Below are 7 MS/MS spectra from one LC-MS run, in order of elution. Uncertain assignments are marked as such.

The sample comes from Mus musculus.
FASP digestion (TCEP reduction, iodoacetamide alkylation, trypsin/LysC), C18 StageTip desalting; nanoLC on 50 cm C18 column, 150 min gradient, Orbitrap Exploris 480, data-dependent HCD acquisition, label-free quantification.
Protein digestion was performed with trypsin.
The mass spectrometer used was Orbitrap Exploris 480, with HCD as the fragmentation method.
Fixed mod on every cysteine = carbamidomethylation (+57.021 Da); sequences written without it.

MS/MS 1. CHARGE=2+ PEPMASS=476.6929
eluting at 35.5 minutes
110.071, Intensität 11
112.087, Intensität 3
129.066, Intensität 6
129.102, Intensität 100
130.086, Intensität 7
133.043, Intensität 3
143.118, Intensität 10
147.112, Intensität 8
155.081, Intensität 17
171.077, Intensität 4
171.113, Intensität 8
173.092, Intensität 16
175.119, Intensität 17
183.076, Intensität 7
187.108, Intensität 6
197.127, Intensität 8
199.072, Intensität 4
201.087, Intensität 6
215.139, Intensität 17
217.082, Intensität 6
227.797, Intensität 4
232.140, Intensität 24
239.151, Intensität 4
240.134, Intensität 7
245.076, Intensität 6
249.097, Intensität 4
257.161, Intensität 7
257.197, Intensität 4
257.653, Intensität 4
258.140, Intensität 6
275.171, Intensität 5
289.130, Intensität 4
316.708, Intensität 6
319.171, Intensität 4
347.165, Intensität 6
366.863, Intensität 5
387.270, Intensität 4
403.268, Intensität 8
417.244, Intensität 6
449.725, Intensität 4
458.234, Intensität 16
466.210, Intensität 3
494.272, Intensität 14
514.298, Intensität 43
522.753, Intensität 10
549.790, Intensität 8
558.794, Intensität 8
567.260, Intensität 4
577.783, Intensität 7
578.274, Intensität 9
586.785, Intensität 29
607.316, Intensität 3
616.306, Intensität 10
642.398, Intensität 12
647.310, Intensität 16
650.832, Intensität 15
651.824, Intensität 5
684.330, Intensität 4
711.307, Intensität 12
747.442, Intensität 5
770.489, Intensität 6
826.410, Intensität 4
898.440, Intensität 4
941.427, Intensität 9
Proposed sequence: none found

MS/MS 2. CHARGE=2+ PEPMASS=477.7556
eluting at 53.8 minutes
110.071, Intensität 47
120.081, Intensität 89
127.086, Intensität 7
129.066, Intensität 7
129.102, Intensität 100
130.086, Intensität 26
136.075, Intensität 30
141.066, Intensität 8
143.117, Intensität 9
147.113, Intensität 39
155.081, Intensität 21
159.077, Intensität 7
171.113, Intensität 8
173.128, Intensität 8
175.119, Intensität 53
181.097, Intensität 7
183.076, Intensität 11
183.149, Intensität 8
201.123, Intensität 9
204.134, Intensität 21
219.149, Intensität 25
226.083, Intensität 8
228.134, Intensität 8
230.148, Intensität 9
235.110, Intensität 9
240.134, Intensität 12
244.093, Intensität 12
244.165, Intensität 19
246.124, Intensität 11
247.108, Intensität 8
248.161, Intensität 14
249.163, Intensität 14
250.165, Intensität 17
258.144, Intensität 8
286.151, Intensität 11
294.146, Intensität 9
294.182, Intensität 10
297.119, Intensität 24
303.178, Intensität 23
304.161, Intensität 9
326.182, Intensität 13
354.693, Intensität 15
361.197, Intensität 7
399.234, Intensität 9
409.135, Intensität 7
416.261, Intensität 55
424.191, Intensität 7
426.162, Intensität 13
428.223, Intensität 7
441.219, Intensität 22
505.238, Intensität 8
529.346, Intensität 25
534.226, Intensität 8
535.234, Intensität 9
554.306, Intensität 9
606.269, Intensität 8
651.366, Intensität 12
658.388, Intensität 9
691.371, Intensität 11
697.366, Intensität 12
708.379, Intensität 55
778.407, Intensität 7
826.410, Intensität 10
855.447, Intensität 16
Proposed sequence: no peptide assigned

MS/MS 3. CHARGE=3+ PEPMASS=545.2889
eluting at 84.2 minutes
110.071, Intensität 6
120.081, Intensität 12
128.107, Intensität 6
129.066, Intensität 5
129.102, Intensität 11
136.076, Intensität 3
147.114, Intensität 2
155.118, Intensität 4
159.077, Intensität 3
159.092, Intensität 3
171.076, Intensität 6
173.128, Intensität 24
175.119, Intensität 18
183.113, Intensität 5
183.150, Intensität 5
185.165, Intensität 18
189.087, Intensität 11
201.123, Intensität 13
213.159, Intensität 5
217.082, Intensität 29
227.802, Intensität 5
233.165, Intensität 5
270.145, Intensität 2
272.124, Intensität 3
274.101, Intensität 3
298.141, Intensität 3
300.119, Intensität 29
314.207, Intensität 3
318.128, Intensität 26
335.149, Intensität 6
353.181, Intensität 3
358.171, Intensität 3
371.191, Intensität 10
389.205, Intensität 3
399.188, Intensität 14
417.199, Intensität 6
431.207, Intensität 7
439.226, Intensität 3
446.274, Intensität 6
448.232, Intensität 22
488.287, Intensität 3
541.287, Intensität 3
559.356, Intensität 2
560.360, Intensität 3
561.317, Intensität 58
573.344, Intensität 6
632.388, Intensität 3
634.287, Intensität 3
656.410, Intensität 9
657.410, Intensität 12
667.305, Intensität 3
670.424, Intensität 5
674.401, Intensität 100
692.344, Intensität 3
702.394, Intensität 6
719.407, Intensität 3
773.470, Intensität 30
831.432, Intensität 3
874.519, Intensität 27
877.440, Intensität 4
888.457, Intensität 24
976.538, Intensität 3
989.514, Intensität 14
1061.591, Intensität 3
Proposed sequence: no peptide assigned
Some peaks fit a peptide that may have been co-isolated: TDTVIILCR/2 at m/z 545.80, with y1 175.119, b2 217.082, b3 318.128, y2 335.149, b4 417.199, y3 448.232, y4 561.317, y5 674.401, y6 773.470, y7 874.519

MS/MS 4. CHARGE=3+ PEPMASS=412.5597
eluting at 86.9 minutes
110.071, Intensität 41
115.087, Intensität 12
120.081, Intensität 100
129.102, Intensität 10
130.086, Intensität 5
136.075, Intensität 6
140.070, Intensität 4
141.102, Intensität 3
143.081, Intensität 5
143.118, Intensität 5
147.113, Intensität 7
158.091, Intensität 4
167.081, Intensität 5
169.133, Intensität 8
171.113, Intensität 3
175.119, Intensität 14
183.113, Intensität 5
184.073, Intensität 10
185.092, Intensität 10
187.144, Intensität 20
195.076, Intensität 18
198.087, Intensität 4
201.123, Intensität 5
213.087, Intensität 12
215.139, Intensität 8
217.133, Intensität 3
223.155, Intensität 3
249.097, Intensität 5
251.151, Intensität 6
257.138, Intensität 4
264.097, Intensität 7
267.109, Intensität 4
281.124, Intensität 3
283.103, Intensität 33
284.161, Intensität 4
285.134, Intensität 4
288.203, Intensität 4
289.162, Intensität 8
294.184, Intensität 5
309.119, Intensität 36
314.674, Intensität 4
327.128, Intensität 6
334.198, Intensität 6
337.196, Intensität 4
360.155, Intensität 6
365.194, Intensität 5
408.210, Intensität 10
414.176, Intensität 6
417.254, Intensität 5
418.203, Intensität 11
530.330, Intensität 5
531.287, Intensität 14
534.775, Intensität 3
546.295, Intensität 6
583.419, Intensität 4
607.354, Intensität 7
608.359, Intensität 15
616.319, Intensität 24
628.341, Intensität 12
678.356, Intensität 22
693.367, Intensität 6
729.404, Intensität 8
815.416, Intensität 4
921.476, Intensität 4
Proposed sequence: AAGGLHLPSWAR 0.55
Peak identities:
110.071: imm(H)
115.087: a2
143.081: b2
158.091: y1-NH3
175.119: y1
616.319: y5
729.404: y6
Likely also present: APFDLFENRK/3 at m/z 412.88, with y1 147.113, y3 417.254, y4 546.295, y5 693.367, y7 921.476

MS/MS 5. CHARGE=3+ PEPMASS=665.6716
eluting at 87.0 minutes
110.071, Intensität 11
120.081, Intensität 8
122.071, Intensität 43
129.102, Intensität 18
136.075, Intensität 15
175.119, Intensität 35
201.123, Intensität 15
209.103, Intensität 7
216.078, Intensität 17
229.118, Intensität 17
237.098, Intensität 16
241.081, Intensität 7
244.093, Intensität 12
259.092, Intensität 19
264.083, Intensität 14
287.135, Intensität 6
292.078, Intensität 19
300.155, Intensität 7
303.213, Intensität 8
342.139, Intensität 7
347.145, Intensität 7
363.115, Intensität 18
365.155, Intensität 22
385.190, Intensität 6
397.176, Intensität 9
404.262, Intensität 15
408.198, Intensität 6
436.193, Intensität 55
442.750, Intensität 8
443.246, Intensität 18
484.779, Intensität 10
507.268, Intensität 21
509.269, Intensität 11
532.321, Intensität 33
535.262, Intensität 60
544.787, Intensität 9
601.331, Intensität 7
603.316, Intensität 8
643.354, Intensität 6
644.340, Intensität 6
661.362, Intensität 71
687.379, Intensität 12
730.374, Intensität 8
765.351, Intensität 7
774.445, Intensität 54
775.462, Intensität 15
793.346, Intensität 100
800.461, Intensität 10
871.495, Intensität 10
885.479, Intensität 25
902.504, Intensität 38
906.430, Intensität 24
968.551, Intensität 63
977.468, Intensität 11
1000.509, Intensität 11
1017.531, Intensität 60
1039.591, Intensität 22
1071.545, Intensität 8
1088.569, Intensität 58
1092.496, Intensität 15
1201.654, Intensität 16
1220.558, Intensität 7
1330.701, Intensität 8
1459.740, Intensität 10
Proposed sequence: none found

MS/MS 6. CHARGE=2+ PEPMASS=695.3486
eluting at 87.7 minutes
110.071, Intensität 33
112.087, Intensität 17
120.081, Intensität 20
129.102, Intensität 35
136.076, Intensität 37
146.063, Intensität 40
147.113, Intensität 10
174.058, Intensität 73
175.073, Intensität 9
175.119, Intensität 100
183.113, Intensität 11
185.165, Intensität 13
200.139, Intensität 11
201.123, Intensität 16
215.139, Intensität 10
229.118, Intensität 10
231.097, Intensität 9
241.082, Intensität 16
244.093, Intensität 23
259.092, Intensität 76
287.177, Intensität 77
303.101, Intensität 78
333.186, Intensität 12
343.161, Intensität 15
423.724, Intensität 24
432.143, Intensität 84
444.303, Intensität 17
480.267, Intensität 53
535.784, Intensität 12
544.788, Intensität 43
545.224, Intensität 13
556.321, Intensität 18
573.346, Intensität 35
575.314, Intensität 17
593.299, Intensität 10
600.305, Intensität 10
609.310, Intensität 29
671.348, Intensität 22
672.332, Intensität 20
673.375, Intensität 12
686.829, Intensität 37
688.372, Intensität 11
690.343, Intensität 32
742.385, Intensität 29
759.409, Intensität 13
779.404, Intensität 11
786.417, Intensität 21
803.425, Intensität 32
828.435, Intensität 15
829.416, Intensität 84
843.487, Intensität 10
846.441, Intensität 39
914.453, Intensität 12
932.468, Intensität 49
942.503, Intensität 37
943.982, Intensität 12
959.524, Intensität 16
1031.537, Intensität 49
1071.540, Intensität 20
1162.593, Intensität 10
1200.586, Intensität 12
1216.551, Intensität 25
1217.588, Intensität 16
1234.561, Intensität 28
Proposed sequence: LDTKDEDRLER 0.80
Peak identities:
112.087: imm(R-NH3)
175.119: y1
201.123: a2
229.118: b2
343.161: b6-NH3²⁺
556.321: y4-NH3
573.346: y4
671.348: y5-NH3
686.829: precursor-NH3²⁺
688.372: y5

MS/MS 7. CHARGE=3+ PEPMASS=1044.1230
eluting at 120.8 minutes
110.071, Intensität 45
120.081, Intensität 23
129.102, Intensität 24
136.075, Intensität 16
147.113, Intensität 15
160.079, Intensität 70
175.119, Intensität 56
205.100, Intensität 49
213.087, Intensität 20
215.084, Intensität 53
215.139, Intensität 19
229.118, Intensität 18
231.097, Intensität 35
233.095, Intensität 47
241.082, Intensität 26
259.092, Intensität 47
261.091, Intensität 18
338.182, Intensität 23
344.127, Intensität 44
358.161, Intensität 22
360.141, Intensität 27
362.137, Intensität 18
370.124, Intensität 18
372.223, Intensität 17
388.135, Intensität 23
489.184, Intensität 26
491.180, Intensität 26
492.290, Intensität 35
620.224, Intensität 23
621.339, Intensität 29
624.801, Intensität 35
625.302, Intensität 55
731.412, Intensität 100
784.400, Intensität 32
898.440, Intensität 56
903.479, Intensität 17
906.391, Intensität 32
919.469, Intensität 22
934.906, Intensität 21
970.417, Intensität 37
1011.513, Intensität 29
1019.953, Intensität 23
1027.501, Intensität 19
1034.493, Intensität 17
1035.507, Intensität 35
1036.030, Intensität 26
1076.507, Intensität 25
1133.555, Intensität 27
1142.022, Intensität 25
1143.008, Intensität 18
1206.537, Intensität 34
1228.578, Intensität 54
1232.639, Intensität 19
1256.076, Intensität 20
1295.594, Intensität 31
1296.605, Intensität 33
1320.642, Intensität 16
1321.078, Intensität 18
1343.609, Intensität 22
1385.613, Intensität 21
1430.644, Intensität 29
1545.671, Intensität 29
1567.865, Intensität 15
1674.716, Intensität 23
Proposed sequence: no peptide assigned